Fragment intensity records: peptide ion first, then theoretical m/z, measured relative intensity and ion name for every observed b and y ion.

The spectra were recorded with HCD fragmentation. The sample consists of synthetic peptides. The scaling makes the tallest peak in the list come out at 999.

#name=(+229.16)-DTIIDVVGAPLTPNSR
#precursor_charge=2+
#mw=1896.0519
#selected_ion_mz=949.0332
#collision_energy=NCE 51
ProductMz & int & label \\
175.119 & 240 & y1 \\
262.151 & 80 & y2 \\
345.197 & 999 & b1 \\
376.194 & 10 & y3 \\
428.238 & 120 & y8(2+) \\
446.245 & 729 & b2 \\
473.247 & 160 & y4 \\
559.329 & 370 & b3 \\
574.294 & 30 & y5 \\
672.413 & 120 & b4 \\
784.431 & 40 & y7 \\
787.440 & 729 & b5 \\
886.508 & 90 & b6 \\
912.490 & 20 & y9 \\
985.577 & 20 & b7 \\
1042.598 & 20 & b8 \\
1110.627 & 20 & y11 \\

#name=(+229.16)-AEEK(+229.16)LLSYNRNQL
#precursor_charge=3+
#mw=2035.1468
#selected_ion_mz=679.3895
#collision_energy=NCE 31
ProductMz & int & label \\
301.207 & 133 & b1 \\
430.250 & 133 & b2 \\
458.779 & 400 & b4(2+) \\
515.321 & 466 & b5(2+) \\
559.292 & 133 & b3 \\
571.863 & 999 & b6(2+) \\
615.379 & 400 & b7(2+) \\
644.347 & 67 & y5 \\
696.911 & 266 & b8(2+) \\
739.438 & 400 & y10(2+) \\
753.932 & 333 & b9(2+) \\
803.959 & 266 & y11(2+) \\
868.481 & 200 & y12(2+) \\
894.443 & 466 & y7 \\
1007.527 & 200 & y8 \\

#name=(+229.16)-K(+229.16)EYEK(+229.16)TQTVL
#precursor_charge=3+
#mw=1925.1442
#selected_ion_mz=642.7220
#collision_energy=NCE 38
ProductMz & int & label \\
132.102 & 235 & y1 \\
231.170 & 352 & y2 \\
294.218 & 470 & b1(2+) \\
332.218 & 59 & y3 \\
358.739 & 940 & b2(2+) \\
440.271 & 529 & b3(2+) \\
504.792 & 587 & b4(2+) \\
587.428 & 118 & b1 \\
683.421 & 470 & b5(2+) \\
716.471 & 118 & b2 \\
733.945 & 411 & b6(2+) \\
797.974 & 999 & b7(2+) \\
848.498 & 646 & b8(2+) \\
879.534 & 118 & b3 \\
898.032 & 176 & b9(2+) \\
918.582 & 235 & y6 \\
1008.577 & 176 & b4 \\
1047.625 & 176 & y7 \\
1210.688 & 176 & y8 \\
1339.731 & 118 & y9 \\

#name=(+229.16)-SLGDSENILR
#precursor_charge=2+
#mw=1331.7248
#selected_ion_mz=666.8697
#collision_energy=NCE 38
ProductMz & int & label \\
175.119 & 999 & y1 \\
288.203 & 110 & y2 \\
317.202 & 420 & b1 \\
401.287 & 60 & y3 \\
430.286 & 150 & b2 \\
487.308 & 70 & b3 \\
515.330 & 230 & y4 \\
602.335 & 460 & b4 \\
644.373 & 30 & y5 \\
689.367 & 120 & b5 \\
731.405 & 450 & y6 \\
818.409 & 190 & b6 \\
846.432 & 30 & y7 \\
903.453 & 110 & y8 \\
932.452 & 380 & b7 \\
1016.537 & 80 & y9 \\
1045.536 & 110 & b8 \\
1158.620 & 70 & b9 \\

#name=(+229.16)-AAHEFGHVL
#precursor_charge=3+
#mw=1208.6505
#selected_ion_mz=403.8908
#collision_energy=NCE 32
ProductMz & int & label \\
132.102 & 90 & y1 \\
231.170 & 110 & y2 \\
255.155 & 450 & b3(2+) \\
301.207 & 230 & b1 \\
319.677 & 519 & b4(2+) \\
368.229 & 40 & y3 \\
372.244 & 999 & b2 \\
393.211 & 170 & b5(2+) \\
421.722 & 579 & b6(2+) \\
425.251 & 40 & y4 \\
490.251 & 260 & b7(2+) \\
509.303 & 350 & b3 \\
572.319 & 20 & y5 \\
638.346 & 270 & b4 \\
701.362 & 10 & y6 \\
785.414 & 190 & b5 \\
842.436 & 440 & b6 \\

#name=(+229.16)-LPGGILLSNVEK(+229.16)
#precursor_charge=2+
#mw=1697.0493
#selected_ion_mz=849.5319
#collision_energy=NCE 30
ProductMz & int & label \\
343.254 & 999 & b1 \\
376.276 & 190 & y1 \\
440.307 & 20 & b2 \\
497.328 & 20 & b3 \\
505.318 & 110 & y2 \\
554.350 & 30 & b4 \\
604.387 & 40 & y3 \\
667.434 & 60 & b5 \\
678.408 & 270 & y11(2+) \\
718.430 & 70 & y4 \\
780.518 & 70 & b6 \\
805.462 & 200 & y5 \\
893.602 & 60 & b7 \\
918.546 & 120 & y6 \\
1031.630 & 100 & y7 \\
1094.677 & 20 & b9 \\
1193.745 & 30 & b10 \\
1201.735 & 20 & y9 \\
1258.757 & 20 & y10 \\
1322.788 & 40 & b11 \\
1355.810 & 549 & y11 \\

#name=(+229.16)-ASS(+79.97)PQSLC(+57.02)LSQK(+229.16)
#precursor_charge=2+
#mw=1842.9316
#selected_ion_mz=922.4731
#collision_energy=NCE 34
ProductMz & int & label \\
301.207 & 360 & b1 \\
376.276 & 340 & y1 \\
388.239 & 180 & b2 \\
504.334 & 150 & y2 \\
555.238 & 20 & b3 \\
591.366 & 300 & y3 \\
645.358 & 10 & y9(2+) \\
704.450 & 120 & y4 \\
780.349 & 20 & b5 \\
864.481 & 999 & y5 \\
977.565 & 90 & y6 \\
1064.597 & 150 & y7 \\
1192.656 & 30 & y8 \\
1289.708 & 230 & y9 \\

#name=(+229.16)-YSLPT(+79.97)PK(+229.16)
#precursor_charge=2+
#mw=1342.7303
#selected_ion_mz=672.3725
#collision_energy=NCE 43
ProductMz & int & label \\
376.276 & 350 & y1 \\
393.234 & 350 & b1 \\
473.328 & 999 & y2 \\
480.266 & 789 & b2 \\
593.350 & 420 & b3 \\
690.402 & 20 & b4 \\

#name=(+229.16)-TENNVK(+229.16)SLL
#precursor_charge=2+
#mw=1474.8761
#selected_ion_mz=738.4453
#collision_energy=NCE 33
ProductMz & int & label \\
331.218 & 190 & b1 \\
460.260 & 210 & b2 \\
572.840 & 509 & b6(2+) \\
573.340 & 180 & y8(2+) \\
574.303 & 100 & b3 \\
616.356 & 569 & b7(2+) \\
672.898 & 999 & b8(2+) \\
688.346 & 150 & b4 \\
689.476 & 200 & y4 \\
787.415 & 170 & b5 \\
788.544 & 70 & y5 \\
902.587 & 70 & y6 \\
1016.630 & 130 & y7 \\
1144.673 & 20 & b6 \\
1145.673 & 110 & y8 \\

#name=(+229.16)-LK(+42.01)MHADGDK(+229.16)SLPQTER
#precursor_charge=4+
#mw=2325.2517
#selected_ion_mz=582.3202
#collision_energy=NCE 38
ProductMz & int & label \\
175.119 & 460 & y1 \\
257.184 & 220 & b2(2+) \\
304.162 & 40 & y2 \\
315.664 & 90 & y5(2+) \\
343.254 & 130 & b1 \\
391.233 & 719 & b4(2+) \\
405.209 & 190 & y3 \\
426.752 & 190 & b5(2+) \\
484.265 & 380 & b6(2+) \\
499.615 & 90 & b9(3+) \\
512.776 & 30 & b7(2+) \\
513.360 & 809 & b2 \\
528.625 & 320 & b10(3+) \\
533.268 & 70 & y4 \\
561.627 & 140 & y13(3+) \\
566.320 & 350 & b11(3+) \\
570.289 & 190 & b8(2+) \\
594.351 & 470 & y8(2+) \\
630.321 & 619 & y5 \\
641.357 & 90 & b13(3+) \\
644.400 & 829 & b3 \\
680.375 & 709 & y10(2+) \\
718.054 & 50 & b15(3+) \\
737.889 & 729 & y11(2+) \\
743.405 & 80 & y6 \\
773.407 & 999 & y12(2+) \\
781.459 & 70 & b4 \\
830.437 & 110 & y7 \\
841.937 & 180 & y13(2+) \\
907.457 & 50 & y14(2+) \\